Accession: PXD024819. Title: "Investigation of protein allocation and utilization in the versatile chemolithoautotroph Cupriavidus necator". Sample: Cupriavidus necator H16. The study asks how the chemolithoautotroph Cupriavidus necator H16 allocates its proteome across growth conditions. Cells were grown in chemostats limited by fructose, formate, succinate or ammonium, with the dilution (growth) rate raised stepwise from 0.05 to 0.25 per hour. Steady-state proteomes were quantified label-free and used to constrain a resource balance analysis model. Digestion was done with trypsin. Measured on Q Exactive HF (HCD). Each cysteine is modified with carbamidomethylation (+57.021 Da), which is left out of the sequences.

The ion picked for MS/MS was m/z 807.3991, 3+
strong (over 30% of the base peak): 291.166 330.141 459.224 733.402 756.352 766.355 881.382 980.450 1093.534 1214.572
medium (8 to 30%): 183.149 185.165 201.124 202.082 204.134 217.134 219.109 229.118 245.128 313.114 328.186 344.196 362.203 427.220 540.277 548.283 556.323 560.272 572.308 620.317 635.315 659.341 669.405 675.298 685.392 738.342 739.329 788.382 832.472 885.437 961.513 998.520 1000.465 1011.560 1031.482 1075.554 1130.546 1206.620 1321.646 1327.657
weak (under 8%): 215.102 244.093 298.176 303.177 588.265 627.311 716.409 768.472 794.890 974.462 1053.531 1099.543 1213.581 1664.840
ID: SNQPISEPFVDILVDMSWASGK
Assignment confidence: 99%
Could also be: none
Modified residues: none; Elemental formula: C108H166N26O35S; Calculated mass: 2419.1730 Da; Precursor mass error: +1.0 ppm; Intensity explained: 72%; Bonds covered: 17 of 21; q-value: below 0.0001; Organism: Cupriavidus necator; Precursor neutral mass: 2419.175 Da; Order not fixed by the main ion series: S1-N2, P4-I5, P8-F9, G21-K22
Identified fragments: internal-IS at 201.124; b2+ at 202.082; y2+ at 204.134; internal-VD at 215.102; internal-PF-CO at 217.134; internal-DI at 229.118; internal-PF at 245.128; y3+ at 291.166; internal-PIS at 298.176; b3-NH3+ at 313.114; internal-VDI at 328.186; b3+ at 330.141; y4-H2O+ at 344.196; y4+ at 362.203; internal-PISE at 427.220; internal-PFVD at 459.224; b5+ at 540.277; y5+ at 548.283; internal-PFVDI at 572.308; b6+ at 627.311; y6+ at 635.315; internal-PFVDIL at 685.392; b7-H2O+ at 738.342; b7-NH3+ at 739.329; b7+ at 756.352; y7+ at 766.355; y8+ at 881.382; y9+ at 980.450; b9+ at 1000.465; y10+ at 1093.534; b10+ at 1099.543; y11+ at 1206.620; b11+ at 1214.572; y12+ at 1321.646; b12+ at 1327.657; y15+ at 1664.840